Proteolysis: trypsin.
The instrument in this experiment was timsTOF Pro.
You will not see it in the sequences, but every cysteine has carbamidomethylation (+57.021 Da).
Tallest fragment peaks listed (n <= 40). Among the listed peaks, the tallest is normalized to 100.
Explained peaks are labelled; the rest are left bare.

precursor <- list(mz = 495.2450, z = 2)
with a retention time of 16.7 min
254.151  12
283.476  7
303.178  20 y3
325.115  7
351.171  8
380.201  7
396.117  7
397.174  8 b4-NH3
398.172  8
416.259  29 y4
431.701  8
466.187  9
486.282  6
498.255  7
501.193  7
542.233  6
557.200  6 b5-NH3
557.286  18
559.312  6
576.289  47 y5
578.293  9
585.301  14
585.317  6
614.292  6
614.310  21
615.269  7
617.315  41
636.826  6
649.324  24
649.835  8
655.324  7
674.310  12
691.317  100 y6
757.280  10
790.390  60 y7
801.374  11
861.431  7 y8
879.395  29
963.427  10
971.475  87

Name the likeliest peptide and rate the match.
QAVDCLGAR, very high, 99%

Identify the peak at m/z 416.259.
For m/z 416.259, the assignment is y4: the last 4 residues (LGAR), charge 1+.

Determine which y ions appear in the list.
y3, y4, y5, y6, y7 and y8.